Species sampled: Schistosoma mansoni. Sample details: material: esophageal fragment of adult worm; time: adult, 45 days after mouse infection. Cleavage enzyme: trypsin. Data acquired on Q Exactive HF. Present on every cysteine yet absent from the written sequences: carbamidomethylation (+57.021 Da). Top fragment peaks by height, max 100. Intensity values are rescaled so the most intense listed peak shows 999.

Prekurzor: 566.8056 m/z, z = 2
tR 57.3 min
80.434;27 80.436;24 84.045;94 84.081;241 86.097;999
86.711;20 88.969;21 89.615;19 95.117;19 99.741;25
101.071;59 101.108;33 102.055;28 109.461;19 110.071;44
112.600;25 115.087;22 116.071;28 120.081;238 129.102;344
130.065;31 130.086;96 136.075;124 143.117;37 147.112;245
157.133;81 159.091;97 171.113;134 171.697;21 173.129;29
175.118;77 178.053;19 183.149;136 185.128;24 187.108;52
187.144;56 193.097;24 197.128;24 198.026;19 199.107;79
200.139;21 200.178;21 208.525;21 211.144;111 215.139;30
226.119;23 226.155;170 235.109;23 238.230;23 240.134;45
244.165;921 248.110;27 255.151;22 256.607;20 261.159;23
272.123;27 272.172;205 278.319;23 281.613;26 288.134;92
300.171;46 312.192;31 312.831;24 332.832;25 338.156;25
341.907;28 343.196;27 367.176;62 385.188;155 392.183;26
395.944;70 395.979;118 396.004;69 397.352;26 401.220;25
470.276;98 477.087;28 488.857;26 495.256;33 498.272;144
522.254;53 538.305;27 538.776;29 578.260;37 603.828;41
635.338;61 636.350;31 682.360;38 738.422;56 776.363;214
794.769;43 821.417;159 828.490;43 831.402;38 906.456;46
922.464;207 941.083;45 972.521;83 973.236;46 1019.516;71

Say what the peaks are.
y1 147.112
y2 244.165
y4 522.254
y5 635.338
y6 821.417
y7 922.464
y8 1019.516
b2 211.144
b3 312.192
b4 498.272
y1-H2O 129.102
y1-NH3 130.086
y2-H2O 226.155
a2 183.149
a4 470.276
internal PT-CO 171.113
internal PT 199.107
internal TW 288.134
internal WI 300.171
internal PTW-H2O 367.176
internal PTW 385.188
internal IYD 392.183
internal TWI 401.220
internal WIYD 578.260
internal PTWIYD 776.363
K-NH3 immonium 84.081
L/I immonium 86.097
K immonium 101.108
Y immonium 136.075
W immonium 159.091

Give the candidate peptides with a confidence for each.
#1 IPTWIYDPK (very strong)

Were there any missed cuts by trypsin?
No site was missed.

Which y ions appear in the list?
y1, y2, y4, y5, y6, y7 and y8.

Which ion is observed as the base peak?
The m/z 86.097 peak is L/I immonium, meaning the immonium ion of leucine or isoleucine.